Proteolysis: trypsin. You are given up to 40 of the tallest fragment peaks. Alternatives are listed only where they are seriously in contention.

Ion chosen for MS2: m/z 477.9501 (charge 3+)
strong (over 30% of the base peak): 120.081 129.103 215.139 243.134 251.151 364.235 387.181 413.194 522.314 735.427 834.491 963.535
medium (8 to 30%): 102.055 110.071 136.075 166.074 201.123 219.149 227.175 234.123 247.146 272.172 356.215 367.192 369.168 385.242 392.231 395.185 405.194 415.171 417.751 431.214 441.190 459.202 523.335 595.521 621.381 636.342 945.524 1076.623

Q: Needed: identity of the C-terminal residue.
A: Residue: arginine (R).

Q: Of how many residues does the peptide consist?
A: Number of residues: 12.

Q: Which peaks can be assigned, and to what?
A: {"y2 +PR": 272.172, "y4 +HL": 522.314, "y5 +V": 621.381, "y6 +N": 735.427, "y7 +V": 834.491, "y7²⁺": 417.751, "y8 +E": 963.535, "y9 +L": 1076.623, "b2 +LE": 243.134, "b3 +L": 356.215, "y8-H2O": 945.524, "a2": 215.139, "internal LL": 227.175, "internal HL": 251.151, "immonium E": 102.055, "immonium H": 110.071}

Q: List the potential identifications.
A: LELLEVNVHLPR
Confidence in the match: secure, 99%
Runners-up: none